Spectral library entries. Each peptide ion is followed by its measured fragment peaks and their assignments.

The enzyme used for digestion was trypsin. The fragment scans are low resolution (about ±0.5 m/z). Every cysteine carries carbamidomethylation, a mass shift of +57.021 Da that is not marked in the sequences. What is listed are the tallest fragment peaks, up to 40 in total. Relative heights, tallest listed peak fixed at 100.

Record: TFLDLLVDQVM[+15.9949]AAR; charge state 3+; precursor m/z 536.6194
<pre>
(703.5, 100) b6
(680.4, 95) y12++
(464.3, 94) y4
(518.3, 93)
(403.7, 61) y7++
(806.4, 61) y7
(563.3, 56) y5
(802.6, 52) b7
(519.3, 46)
(508.3, 41)
(444.8, 41)
(572.5, 40)
(317.4, 39) y3
(527.9, 39)
(221.3, 37) a2
(590.4, 37) b5
(453.3, 37) y8++
(465.4, 33) y4 M+1
(717.5, 32) b13++
(249.2, 30) b2
(691.5, 28) y6
(244.2, 26)
(704.4, 26) b6 M+1
(520.4, 22)
(477.4, 22) b4
(682.0, 21) b12++
(423.4, 19)
(493.6, 19)
(509.5, 17)
(514.3, 16) b9-H2O++
(473.4, 16)
(490.0, 16)
(502.3, 16)
(215.2, 16)
(803.7, 14) b7 M+1
(671.6, 14) y12-H2O++
(1045.6, 14) b9
(492.3, 13)
(345.4, 13)
(646.7, 13) b11++
</pre>
Confidence: 0.99

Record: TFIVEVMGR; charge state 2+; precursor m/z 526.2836
<pre>
(803.5, 100) y7
(517.1, 92) prec-H2O++
(690.4, 84) y6
(591.3, 58) y5
(249.2, 57) b2
(221.1, 39) a2
(362.2, 34) b3
(462.3, 26) y4
(461.3, 26) b4
(804.4, 21) y7 M+1
(676.3, 21)
(363.3, 19)
(590.3, 16) b5
(426.2, 15)
(689.5, 15) b6
(820.5, 15) b7
(402.5, 15) y7++
(610.6, 15)
(232.1, 14) y2
(508.3, 14)
(703.2, 12)
(564.3, 12)
(514.5, 11)
(509.4, 10)
(732.7, 10)
(644.4, 9)
(498.2, 9)
(489.2, 9)
(691.4, 9) y6 M+1
(433.2, 8)
(407.2, 8)
(469.5, 8)
(507.4, 8)
(592.3, 8) y5 M+1
(376.2, 8)
(743.6, 8)
(504.1, 8)
(511.6, 7)
(504.8, 7)
(563.3, 7)
</pre>
Confidence: 0.99

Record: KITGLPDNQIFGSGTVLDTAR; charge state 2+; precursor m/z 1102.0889
<pre>
(1691.1, 100) y16
(1692.0, 85) y16 M+1
(1123.7, 36) y11
(1693.0, 34)
(513.4, 26) b5
(976.7, 24) y10
(1124.7, 22) y11 M+1
(1080.8, 19) b10
(1222.9, 18)
(1464.9, 16)
(1857.2, 15) b18
(1858.3, 15) b18 M+1
(832.5, 15) y8
(1227.7, 14) b11
(846.4, 14) y16++
(1466.0, 14)
(1071.4, 12)
(485.4, 12) a5
(1350.9, 11)
(977.6, 11) y10 M+1
(1223.8, 10)
(1081.7, 10) b10 M+1
(1861.1, 10) y18
(514.5, 9) b5 M+1
(919.7, 8) y9
(1084.9, 8)
(575.4, 8) y5
(981.7, 8) y19++
(1352.0, 8)
(347.1, 8)
(1085.8, 7)
(982.8, 6)
(1675.0, 6)
(920.6, 6) y9 M+1
(775.7, 6) y7
(1862.1, 6) y18 M+1
(739.7, 6)
(833.6, 6) y8 M+1
(1228.9, 5) b11 M+1
(1210.8, 5) b11-NH3
</pre>
Confidence: 0.99